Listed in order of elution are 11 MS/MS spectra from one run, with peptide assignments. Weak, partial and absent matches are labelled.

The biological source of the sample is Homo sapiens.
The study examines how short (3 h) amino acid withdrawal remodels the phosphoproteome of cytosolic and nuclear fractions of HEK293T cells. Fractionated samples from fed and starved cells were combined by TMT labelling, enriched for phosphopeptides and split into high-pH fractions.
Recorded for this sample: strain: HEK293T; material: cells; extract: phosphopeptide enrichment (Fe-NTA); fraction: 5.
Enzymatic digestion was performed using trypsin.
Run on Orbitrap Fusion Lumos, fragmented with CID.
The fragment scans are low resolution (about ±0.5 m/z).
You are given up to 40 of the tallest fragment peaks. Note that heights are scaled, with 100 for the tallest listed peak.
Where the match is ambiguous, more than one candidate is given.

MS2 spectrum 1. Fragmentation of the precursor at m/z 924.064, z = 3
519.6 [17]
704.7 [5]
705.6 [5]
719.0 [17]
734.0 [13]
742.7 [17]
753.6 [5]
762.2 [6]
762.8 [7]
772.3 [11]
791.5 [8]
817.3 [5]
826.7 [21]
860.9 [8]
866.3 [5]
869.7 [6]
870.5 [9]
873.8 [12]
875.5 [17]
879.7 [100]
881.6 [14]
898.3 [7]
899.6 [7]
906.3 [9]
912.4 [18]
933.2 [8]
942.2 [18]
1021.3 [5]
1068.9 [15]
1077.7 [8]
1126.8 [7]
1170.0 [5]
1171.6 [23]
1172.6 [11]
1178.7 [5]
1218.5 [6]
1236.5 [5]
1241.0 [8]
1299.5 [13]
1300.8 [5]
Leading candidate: (+229.16)-SPPASSAASADQHS(+79.97)QSGSSSDNTER - unlikely, 30%; alternatively (+229.16)-SPPASSAASADQHSQS(+79.97)GSSSDNTER - unlikely, 20%; alternatively (+229.16)-SPPASSAASADQHSQSGS(+79.97)SSDNTER - unlikely, 15%; alternatively (+229.16)-SPPASSAASADQHSQSGSS(+79.97)SDNTER - unlikely, 15%; alternatively something unlisted - unlikely, 20%
The peaks do not settle the modification site.
Precursor neutral mass: 2769.170 Da
Identified fragments under the best match: 898.3 [b8], 1171.6 [b11], 1299.5 [b12], 719.0 [b13^2], 866.3 [b15^2], 1068.9 [b20^2], 1126.8 [b21^2], 1236.5 [y12-H3PO4], 1170.0 [y23-H2O^2], 1178.7 [y24-H3PO4^2], 1218.5 [y24-H2O^2], 753.6 [b14-H3PO4^2], 817.3 [b15-H3PO4^2], 860.9 [b16-H3PO4^2], 933.2 [b18-H3PO4^2], 1077.7 [b21-H3PO4^2], 870.5 [a8], 791.5 [y14-H2O^2 or y7-NH3], 1172.6 [b11+i]

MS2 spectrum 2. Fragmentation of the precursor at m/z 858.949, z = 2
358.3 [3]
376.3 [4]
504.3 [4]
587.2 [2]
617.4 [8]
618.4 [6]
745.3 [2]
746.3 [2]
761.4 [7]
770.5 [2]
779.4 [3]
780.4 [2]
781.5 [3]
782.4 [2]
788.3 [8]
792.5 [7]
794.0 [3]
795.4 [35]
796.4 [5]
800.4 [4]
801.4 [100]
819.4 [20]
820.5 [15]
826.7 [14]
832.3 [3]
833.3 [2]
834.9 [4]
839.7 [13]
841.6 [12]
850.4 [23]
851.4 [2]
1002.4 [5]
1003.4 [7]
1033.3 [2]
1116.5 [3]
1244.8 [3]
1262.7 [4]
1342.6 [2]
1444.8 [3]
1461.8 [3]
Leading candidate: (+229.16)-QTQSASST(+79.97)LQK(+229.16) - likely, 70%; alternatively (+229.16)-QTQSASS(+79.97)TLQK(+229.16) - unlikely, 15%; alternatively something unlisted - unlikely, 15%
The peaks do not settle the modification site.
Source protein: Mitogen-activated protein kinase kinase kinase kinase 4 (MAP4K4, O95819) | Organism: Homo sapiens | Precursor neutral mass: 1715.883 Da
Identified fragments under the best match: 376.3 [y1], 504.3 [y2], 617.4 [y3], 587.2 [b3], 745.3 [b5], 832.3 [b6], 781.5 [y4-NH3], 1342.6 [y10-NH3], 1002.4 [b8-H3PO4]

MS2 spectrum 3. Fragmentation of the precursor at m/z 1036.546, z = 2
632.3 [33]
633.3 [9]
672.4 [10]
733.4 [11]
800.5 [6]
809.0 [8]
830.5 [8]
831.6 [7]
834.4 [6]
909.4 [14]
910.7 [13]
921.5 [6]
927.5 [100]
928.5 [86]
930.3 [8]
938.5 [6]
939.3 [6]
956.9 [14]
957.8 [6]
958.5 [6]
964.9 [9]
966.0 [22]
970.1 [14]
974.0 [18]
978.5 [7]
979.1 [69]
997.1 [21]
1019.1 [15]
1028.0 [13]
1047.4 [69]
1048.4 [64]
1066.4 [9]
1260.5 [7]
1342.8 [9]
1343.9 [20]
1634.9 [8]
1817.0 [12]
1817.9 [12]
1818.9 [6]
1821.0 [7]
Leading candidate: (+229.16)-ASEDTTSGS(+79.97)PPK(+229.16)K(+229.16) - confident, 99%
Calculated monoisotopic mass: 2071.0807 Da | Source protein: Apoptosis inhibitor 5 (API5, Q9BZZ5) | Organism: Homo sapiens | Precursor neutral mass: 2071.077 Da
Identified fragments: 830.5 [y3], 927.5 [y4], 632.3 [b4], 834.4 [b6], 921.5 [b7], 978.5 [b8], 909.4 [y4-H2O], 1342.8 [y9-H3PO4], 1047.4 [b9-H3PO4], 733.4 [y2 or b5], 633.3 [b4+i]

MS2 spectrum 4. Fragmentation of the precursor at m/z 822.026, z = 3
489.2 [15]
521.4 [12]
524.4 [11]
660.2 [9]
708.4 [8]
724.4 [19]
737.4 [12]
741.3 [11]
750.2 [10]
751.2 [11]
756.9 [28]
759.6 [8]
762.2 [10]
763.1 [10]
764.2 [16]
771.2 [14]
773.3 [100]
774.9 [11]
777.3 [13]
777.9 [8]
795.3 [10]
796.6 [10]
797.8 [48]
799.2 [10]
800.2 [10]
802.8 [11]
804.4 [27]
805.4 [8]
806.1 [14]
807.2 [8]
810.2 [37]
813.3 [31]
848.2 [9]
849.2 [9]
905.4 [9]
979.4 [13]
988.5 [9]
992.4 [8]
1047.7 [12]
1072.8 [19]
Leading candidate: (+229.16)-MSPMGTASGSNS(+79.97)PTSDSASVQR - possible, 60%; alternatively (+229.16)-MS(+79.97)PMGTASGSNSPTSDSASVQR - unlikely, 15%; alternatively (+229.16)-MSPMGTASGS(+79.97)NSPTSDSASVQR - unlikely, 10%; alternatively something unlisted - unlikely, 15%
The peaks do not settle the modification site.
Source protein: AN1-type zinc finger protein 5 (ZFAND5, O76080) | Organism: Homo sapiens | Precursor neutral mass: 2463.056 Da
Identified fragments under the best match: 489.2 [y4], 524.4 [y10^2], 708.4 [y13^2], 905.4 [b7], 992.4 [b8], 988.5 [b18^2], 660.2 [b12-H3PO4^2], 759.6 [b14-H3PO4^2]

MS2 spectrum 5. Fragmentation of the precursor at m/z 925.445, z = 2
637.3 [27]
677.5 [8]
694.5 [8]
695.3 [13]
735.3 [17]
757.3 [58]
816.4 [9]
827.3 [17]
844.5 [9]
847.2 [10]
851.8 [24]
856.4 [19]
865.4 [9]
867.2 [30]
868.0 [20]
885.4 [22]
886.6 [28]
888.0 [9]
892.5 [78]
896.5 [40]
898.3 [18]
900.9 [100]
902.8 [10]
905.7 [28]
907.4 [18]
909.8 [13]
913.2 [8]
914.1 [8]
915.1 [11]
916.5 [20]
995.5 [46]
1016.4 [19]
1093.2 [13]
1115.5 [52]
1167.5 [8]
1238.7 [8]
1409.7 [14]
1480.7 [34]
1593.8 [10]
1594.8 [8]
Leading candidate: (+229.16)-LGNAGDVC(+57.02)VPQAS(+79.97)PR - confident, 99%
Calculated monoisotopic mass: 1848.8756 Da | Source protein: Coiled-coil domain-containing protein 8 (CCDC8, Q9H0W5) | Organism: Homo sapiens | Precursor neutral mass: 1848.875 Da
Identified fragments: 735.3 [y6], 757.3 [b6], 856.4 [b7], 1016.4 [b8], 1115.5 [b9], 637.3 [y6-H3PO4], 816.4 [y7-H2O], 896.5 [y8-H3PO4], 995.5 [y9-H3PO4], 1167.5 [y11-H3PO4], 1238.7 [y12-H3PO4], 1409.7 [y14-H3PO4], 1480.7 [b13-H3PO4], 916.5 [parent-H2O^2]

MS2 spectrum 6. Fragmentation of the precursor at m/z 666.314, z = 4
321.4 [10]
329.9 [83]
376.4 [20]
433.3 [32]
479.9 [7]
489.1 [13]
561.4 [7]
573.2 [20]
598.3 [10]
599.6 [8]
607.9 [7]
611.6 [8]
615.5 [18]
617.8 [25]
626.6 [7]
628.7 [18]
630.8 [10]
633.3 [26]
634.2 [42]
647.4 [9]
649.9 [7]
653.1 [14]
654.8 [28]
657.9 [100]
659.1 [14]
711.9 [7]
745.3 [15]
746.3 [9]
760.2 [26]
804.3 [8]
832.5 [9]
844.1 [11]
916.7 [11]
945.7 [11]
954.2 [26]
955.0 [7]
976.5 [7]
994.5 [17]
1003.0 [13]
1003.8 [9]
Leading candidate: (+229.16)-LSSEVSGSGS(+79.97)GNFGEEGNPQGK(+229.16) - likely, 75%; alternatively (+229.16)-LSSEVSGS(+79.97)GSGNFGEEGNPQGK(+229.16) - unlikely, 10%; alternatively something unlisted - unlikely, 15%
The peaks do not settle the modification site.
Source protein: Insulin receptor substrate 4 (IRS4, O14654) | Organism: Homo sapiens | Precursor neutral mass: 2661.227 Da
Identified fragments under the best match: 433.3 [y2], 561.4 [y3], 657.9 [y4], 329.9 [y4^2], 479.9 [y7^2], 745.3 [b5], 832.5 [b6], 976.5 [b8], 760.2 [b13^2], 945.7 [b17^2], 1003.0 [b18^2], 954.2 [b18-H3PO4^2], 489.1 [a3 or b8^2], 844.1 [y14^2 or b15-H2O^2], 659.1 [y4+i], 746.3 [b5+i]

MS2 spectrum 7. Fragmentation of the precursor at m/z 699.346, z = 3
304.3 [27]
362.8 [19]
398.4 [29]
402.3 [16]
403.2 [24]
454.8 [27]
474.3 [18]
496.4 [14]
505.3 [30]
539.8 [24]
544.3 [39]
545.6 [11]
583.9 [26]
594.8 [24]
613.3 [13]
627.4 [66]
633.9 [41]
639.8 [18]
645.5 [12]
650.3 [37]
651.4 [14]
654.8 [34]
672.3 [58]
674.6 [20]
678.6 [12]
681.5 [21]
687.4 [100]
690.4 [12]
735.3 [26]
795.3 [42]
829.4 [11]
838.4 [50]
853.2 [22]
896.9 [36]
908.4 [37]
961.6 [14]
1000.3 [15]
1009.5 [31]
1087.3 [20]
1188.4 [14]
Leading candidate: (+229.16)-ATPGAPALTSM(+15.99)T(+79.97)PTAVER - likely, 70%; alternatively (+229.16)-ATPGAPALTS(+79.97)M(+15.99)TPTAVER - unlikely, 30%
The peaks do not settle the modification site.
Source protein: Protein HIRA (HIRA, P54198) | Organism: Homo sapiens | Precursor neutral mass: 2095.016 Da
Identified fragments under the best match: 403.2 [y3], 474.3 [y4], 672.3 [y6], 853.2 [y7], 1000.3 [y8], 1087.3 [y9], 544.3 [y9^2], 1188.4 [y10], 594.8 [y10^2], 735.3 [y13^2], 402.3 [b2], 627.4 [b5], 362.8 [b6^2], 795.3 [b7], 398.4 [b7^2], 908.4 [b8], 454.8 [b8^2], 1009.5 [b9], 505.3 [b9^2], 896.9 [b16^2], 961.6 [b17^2], 545.6 [y10-H3PO4^2], 496.4 [b9-H2O^2], 539.8 [b10-H2O^2], 613.3 [b11-H2O^2], 838.4 [b15-H2O^2]

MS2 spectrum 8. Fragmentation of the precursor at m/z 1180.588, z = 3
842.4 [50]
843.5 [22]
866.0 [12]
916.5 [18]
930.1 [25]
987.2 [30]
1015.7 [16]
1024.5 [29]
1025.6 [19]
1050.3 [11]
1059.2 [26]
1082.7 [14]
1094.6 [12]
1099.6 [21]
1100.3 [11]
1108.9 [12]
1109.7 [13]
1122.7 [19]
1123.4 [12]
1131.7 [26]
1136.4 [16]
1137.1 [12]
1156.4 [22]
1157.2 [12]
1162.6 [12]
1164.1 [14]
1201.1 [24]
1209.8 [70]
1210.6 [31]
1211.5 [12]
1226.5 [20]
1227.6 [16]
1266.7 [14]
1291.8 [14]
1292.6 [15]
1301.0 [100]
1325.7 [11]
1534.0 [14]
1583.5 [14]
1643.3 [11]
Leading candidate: (+229.16)-ARPSQFPEQSSSAQQNGSVSDIS(+79.97)PVQAAK(+229.16) - probable, 90%
Calculated monoisotopic mass: 3538.7459 Da | Source protein: Kinesin-like protein KIF2A (KIF2A, O00139) | Organism: Homo sapiens | Precursor neutral mass: 3538.742 Da
Identified fragments: 842.4 [y6], 1122.7 [y8], 916.5 [b6], 866.0 [b14^2], 930.1 [b15^2], 987.2 [b16^2], 1015.7 [b17^2], 1059.2 [b18^2], 1108.9 [b19^2], 1209.8 [b21^2], 1024.5 [y8-H3PO4], 1226.5 [y10-H3PO4], 1325.7 [y11-H3PO4], 1099.6 [b19-H2O^2], 1301.0 [b23-H3PO4^2], 843.5 [y6+i], 1025.6 [y8-H3PO4+i], 1227.6 [y10-H3PO4+i]

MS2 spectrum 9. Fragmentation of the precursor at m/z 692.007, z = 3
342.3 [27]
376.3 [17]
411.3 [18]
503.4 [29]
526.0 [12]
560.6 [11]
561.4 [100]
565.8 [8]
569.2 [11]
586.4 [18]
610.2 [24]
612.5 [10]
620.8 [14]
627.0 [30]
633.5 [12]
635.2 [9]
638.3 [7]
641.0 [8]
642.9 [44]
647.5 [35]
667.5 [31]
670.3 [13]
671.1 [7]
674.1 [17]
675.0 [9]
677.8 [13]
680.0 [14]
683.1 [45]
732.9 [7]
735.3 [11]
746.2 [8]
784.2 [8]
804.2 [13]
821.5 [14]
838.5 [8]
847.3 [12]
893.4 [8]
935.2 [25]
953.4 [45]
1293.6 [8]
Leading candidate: (+229.16)-AS(+79.97)PGLSMPSSS(+79.97)PPIK(+229.16) - likely, 80%; alternatively (+229.16)-AS(+79.97)PGLSMPSS(+79.97)SPPIK(+229.16) - unlikely, 15%
The peaks do not settle the modification site.
Source protein: Krueppel-like factor 3 (KLF3, P57682) | Organism: Homo sapiens | Precursor neutral mass: 2072.999 Da
Identified fragments under the best match: 376.3 [y1], 586.4 [y3], 683.1 [y4], 342.3 [y4^2], 561.4 [y8^2], 627.0 [y9^2], 670.3 [y10^2], 735.3 [b5], 953.4 [b7], 526.0 [b8^2], 677.8 [y11-H3PO4^2], 746.2 [y12-H2O^2], 838.5 [y14-H3PO4^2], 1293.6 [b11-H3PO4], 647.5 [b11-H3PO4^2], 784.2 [b13-H2O^2], 569.2 [b9^2 or y3-NH3], 804.2 [y13^2 or b6-H2O]

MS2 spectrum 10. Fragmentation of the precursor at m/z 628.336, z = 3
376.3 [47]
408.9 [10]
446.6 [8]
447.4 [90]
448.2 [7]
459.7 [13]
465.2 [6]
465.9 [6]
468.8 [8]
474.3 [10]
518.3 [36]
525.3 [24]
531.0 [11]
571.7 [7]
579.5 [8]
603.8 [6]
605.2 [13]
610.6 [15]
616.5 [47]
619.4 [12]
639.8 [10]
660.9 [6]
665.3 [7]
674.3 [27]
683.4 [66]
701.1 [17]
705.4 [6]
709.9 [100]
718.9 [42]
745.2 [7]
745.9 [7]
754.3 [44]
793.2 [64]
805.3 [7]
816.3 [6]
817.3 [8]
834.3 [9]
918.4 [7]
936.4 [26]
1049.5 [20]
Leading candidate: (+229.16)-DLS(+79.97)PTLIDNSAAK(+229.16) - probable, 95%
Calculated monoisotopic mass: 1881.9855 Da | Source protein: CTTNBP2 N-terminal-like protein (CTTNBP2NL, Q9P2B4) | Organism: Homo sapiens | Precursor neutral mass: 1881.986 Da
Identified fragments: 376.3 [y1], 447.4 [y2], 518.3 [y3], 605.2 [y4], 834.3 [y6], 474.3 [y7^2], 531.0 [y8^2], 936.4 [b6], 468.8 [b6^2], 1049.5 [b7], 525.3 [b7^2], 639.8 [b9^2], 683.4 [b10^2], 718.9 [b11^2], 754.3 [b12^2], 408.9 [y6-H2O^2], 805.3 [b5-H2O], 918.4 [b6-H2O], 459.7 [b6-H2O^2], 674.3 [b10-H2O^2], 709.9 [b11-H2O^2], 745.2 [b12-H2O^2], 448.2 [y2+i]

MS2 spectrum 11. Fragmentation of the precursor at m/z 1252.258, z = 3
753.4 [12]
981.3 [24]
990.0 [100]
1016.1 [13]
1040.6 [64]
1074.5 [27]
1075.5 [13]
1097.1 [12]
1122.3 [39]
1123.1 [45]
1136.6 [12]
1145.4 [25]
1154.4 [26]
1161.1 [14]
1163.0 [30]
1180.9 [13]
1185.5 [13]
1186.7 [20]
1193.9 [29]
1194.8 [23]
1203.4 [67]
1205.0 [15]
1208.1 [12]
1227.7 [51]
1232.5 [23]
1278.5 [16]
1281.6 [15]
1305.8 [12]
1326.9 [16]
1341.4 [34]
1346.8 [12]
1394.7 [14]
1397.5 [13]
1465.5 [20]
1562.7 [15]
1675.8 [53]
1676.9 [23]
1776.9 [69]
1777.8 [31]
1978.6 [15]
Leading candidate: (+229.16)-SVNSGTWIASNSELTPSESLATT(+79.97)DDETFEK(+229.16) - possible, 40%; alternatively (+229.16)-SVNSGTWIASNSELTPSESLAT(+79.97)TDDETFEK(+229.16) - unlikely, 20%; alternatively (+229.16)-SVNSGTWIASNSELTPSES(+79.97)LATTDDETFEK(+229.16) - unlikely, 10%; alternatively (+229.16)-SVNSGTWIASNSELTPSESLATTDDET(+79.97)FEK(+229.16) - unlikely, 5%; alternatively something unlisted - unlikely, 25%
The peaks do not settle the modification site.
Precursor neutral mass: 3753.752 Da
Identified fragments under the best match: 753.4 [y4], 1394.7 [y9], 1465.5 [y10], 1978.6 [y15], 990.0 [y15^2], 1040.6 [y16^2], 1097.1 [y17^2], 1205.0 [y19^2], 1305.8 [y21^2], 1341.4 [y22^2], 1397.5 [y23^2], 1074.5 [b8], 1232.5 [b10], 1346.8 [b11], 1562.7 [b13], 1675.8 [b14], 1776.9 [b15], 1180.9 [b21^2], 1136.6 [b20-H2O^2], 1145.4 [b9 or b20^2], 1075.5 [b8+i], 1676.9 [b14+i], 1777.8 [b15+i]